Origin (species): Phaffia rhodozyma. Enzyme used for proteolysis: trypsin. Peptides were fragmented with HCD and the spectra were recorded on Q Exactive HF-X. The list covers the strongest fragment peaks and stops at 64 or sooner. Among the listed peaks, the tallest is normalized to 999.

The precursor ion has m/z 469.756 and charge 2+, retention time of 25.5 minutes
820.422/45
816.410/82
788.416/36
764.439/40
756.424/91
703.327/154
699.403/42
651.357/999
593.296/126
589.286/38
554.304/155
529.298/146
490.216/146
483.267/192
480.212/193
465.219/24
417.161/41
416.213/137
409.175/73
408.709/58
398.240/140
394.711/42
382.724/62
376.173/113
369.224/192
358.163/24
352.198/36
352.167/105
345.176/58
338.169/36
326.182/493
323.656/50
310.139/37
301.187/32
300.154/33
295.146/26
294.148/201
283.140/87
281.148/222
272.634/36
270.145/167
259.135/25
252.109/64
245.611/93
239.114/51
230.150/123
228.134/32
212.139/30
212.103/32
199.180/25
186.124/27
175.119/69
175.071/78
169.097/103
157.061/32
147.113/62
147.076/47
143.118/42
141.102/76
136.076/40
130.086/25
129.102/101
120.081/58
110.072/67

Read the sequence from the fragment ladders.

The precursor appears at m/z 469.756 with charge 2+; its neutral mass is 937.497 Da.

y ladder as read from the C-terminus, with water plus a proton (19.018) as the base:
y1 175.119: +156.101 = R
y3 369.224: +194.105 = tentatively P + P
y4 483.267: +114.043 = N
y5 554.304: +71.037 = A
y6 651.357: +97.053 = P
y7 764.439: +113.082 = L/I
From the end of the y ladder to the whole peptide (MH+): 174.07 = tentatively S + S

Result: [174.07]LPAN[194.105]R, incomplete where a mass is shown. L is written for L/I.

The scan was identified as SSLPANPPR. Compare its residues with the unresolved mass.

174.07 Da is SS, whose residues add up to 174.064.
194.105 Da is PP, whose residues add up to 194.106.
Calculated mass 937.498 Da; observed 937.497 Da.

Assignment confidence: 99%
Assignments: {"141.10": "internal PA-CO", "147.08": "a2+", "157.06": "b2-H2O+", "169.10": "internal PA", "175.07": "b2+", "175.12": "y1+", "212.10": "internal NP", "270.15": "b3-H2O+", "283.14": "internal PAN", "326.18": "y6++", "352.20": "y3-NH3+", "369.22": "y3+", "382.72": "y7++", "483.27": "y4+", "554.30": "y5+", "651.36": "y6+", "764.44": "y7+"}
Probably mixed in: THHNVGGLLADM(+15.99)K/3 at m/z 470.24, with y1+ 147.11, b2+ 239.11, y2+ 294.15, b3+ 376.17, y3+ 409.18, y4+ 480.21, b4+ 490.22, b5+ 589.29, y5+ 593.30, b7+ 703.33, b8+ 816.41, y8+ 820.42